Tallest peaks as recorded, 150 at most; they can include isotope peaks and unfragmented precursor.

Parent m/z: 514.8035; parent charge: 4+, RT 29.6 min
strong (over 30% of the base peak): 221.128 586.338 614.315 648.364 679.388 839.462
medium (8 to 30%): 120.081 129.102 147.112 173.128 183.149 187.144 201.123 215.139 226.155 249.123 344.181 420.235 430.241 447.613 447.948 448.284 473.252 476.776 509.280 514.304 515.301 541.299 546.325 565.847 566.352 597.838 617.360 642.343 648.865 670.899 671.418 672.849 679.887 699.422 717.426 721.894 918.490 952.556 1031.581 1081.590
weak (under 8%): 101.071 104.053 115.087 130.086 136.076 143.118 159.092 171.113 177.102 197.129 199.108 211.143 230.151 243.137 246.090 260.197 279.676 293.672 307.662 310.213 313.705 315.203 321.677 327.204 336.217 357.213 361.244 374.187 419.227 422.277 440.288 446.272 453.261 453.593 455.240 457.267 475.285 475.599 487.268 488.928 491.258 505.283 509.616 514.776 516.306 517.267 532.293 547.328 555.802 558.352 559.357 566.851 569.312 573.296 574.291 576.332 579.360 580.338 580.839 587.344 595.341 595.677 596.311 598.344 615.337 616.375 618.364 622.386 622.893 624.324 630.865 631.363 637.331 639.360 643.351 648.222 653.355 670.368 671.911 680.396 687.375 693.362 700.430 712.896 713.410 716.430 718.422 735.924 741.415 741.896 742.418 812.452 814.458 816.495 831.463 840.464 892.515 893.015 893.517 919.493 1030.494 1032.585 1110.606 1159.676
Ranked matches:
1. MNKVLIPTKLSDVAANTLK	firm, 99%
PTMs: none | Monoisotopic mass: 2055.1762 Da | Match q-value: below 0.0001 | Precursor neutral mass: 2055.185 Da
Ion assignments:
104.053 → immonium M
129.102 → y1-18
130.086 → y1-17
147.112 → y1
246.090 → b2
260.197 → y2
293.672 → b5^2
327.204 → PTK internal
361.244 → y3
374.187 → b3
440.288 → IPTK internal
453.261 → y13^3
453.593 → y13^3 M+1
455.240 → b4-18
473.252 → b4
475.285 → y4
546.325 → y5
547.328 → y5 M+1
569.312 → b5-17
580.338 → y11^2
580.839 → y11^2 M+1
586.338 → b5
587.344 → b5 M+1
617.360 → y6
618.364 → y6 M+1
630.865 → y12^2
631.363 → y12^2 M+1
642.343 → PTKLSD internal
643.351 → PTKLSD internal M+1
679.388 → y13^2
679.887 → y13^2 M+1
699.422 → b6
700.430 → b6 M+1
716.430 → y7
735.924 → y14^2
831.463 → y8
918.490 → y9
919.493 → y9 M+1
1031.581 → y10
1032.585 → y10 M+1
1159.676 → y11

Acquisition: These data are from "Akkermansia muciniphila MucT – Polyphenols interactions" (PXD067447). The biological source of the sample is Akkermansia muciniphila ATCC BAA-835. Experimental condition: strain: MucT (ATCC BAA-835); material: cells; medium: basal medium; treatment: vehicle control; time: 12 h. Digestion of the proteins employed trypsin. Instrument: Orbitrap Exploris 480 (fragmentation by HCD).